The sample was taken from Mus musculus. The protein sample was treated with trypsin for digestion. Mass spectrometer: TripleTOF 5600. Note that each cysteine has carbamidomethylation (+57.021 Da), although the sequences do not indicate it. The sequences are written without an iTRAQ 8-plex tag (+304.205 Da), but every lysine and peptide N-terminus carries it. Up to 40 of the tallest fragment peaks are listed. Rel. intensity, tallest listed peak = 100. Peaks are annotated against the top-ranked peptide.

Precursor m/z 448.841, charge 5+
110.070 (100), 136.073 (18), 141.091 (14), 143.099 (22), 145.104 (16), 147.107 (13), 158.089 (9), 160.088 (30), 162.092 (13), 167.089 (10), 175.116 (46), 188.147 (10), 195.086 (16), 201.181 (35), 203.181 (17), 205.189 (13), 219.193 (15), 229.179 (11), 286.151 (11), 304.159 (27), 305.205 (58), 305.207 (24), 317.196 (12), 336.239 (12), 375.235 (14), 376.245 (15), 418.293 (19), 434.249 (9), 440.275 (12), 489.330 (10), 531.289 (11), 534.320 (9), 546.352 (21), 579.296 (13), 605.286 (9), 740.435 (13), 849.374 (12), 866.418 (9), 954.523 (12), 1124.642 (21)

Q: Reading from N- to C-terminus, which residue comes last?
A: Arginine, symbol R.

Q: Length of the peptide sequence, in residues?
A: Residue count: 18.

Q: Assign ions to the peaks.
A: 175.116: y1 +R, 304.159: y2 +E, 531.289: y4 +NL, 376.245: b1 +A, 489.330: b2 +L, 546.352: b3 +G, 740.435: b5 +HG, 954.523: b7 +VD, 534.320: b8(2+) +L, 1124.642: b9 +G, 158.089: y1-NH3, 286.151: y2-H2O, 849.374: y7-NH3, 195.086: int. GH, 110.070: immonium H, 136.073: immonium Y

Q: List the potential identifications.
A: ALGHGVDLGHIYGDNLER (very high, 99%)

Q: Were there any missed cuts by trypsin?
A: No missed sites.

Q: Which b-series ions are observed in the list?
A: b1, b2, b3, b5, b7, b8 and b9.